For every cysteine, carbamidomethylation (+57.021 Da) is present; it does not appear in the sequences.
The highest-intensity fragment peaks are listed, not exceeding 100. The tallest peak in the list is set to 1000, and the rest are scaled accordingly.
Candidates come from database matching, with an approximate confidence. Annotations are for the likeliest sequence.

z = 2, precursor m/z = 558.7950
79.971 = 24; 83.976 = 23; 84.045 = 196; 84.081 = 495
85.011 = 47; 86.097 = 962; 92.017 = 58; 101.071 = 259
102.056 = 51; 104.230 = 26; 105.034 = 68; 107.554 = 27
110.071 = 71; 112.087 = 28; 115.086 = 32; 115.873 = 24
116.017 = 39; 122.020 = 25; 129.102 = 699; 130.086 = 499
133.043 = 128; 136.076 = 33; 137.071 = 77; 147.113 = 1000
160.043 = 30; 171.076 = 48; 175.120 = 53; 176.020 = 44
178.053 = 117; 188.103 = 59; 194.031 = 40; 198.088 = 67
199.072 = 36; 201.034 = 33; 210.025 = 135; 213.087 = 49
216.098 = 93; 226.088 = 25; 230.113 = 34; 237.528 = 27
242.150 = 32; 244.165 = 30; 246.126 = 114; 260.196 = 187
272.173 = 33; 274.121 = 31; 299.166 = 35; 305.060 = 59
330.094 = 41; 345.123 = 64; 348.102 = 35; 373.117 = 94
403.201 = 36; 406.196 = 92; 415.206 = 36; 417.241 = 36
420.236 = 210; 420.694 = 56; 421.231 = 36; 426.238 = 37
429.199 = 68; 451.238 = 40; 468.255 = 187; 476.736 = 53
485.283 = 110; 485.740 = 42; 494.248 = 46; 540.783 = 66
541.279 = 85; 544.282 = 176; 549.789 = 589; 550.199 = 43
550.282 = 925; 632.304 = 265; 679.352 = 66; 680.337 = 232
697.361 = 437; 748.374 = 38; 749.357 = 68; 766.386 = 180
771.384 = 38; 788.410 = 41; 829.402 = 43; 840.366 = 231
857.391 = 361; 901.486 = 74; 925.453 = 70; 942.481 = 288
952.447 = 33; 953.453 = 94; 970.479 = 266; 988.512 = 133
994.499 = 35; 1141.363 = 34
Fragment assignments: 147.113 -> y(1), 86.097 -> immonium L/I, 550.282 -> precursor-NH3^2, 129.102 -> y(1)-H2O, 549.789 -> precursor-H2O^2, 130.086 -> y(1)-NH3, 84.081 -> immonium K-NH3, 697.361 -> b(6), 857.391 -> b(7), 942.481 -> a(8), 970.479 -> b(8), 632.304 -> y(5), 101.071 -> a(1), 680.337 -> b(6)-NH3, 840.366 -> b(7)-NH3, 84.045 -> immonium Q-NH3, 260.196 -> y(2), 468.255 -> b(4)-NH3, 988.512 -> y(8), 133.043 -> immonium C(cam), 246.126 -> int(CI-CO), 485.283 -> b(4), 373.117 -> int(PDC), 953.453 -> b(8)-NH3, 216.098 -> b(2), 901.486 -> y(7), 429.199 -> b(7)^2, 198.088 -> b(2)-H2O, 679.352 -> b(6)-H2O, 188.103 -> a(2), 420.694 -> b(7)-NH3^2, 476.736 -> b(8)-H2O^2, 213.087 -> int(PD), 829.402 -> a(7), 485.740 -> b(8)^2, 788.410 -> y(6), 771.384 -> y(6)-NH3, 199.072 -> b(2)-NH3, 403.201 -> y(3)-NH3, 274.121 -> int(CI), 112.087 -> immonium R-NH3
Best match: QSLRPDCIK
Confidence in the match: almost certain
Calculated monoisotopic mass: 1115.5757 Da | Error: -0.3 ppm | Bonds covered: 7 of 8 | Order taken from the database: P5-D6

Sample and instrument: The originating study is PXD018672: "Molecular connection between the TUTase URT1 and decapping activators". The sample comes from Arabidopsis thaliana. Cleaved with trypsin.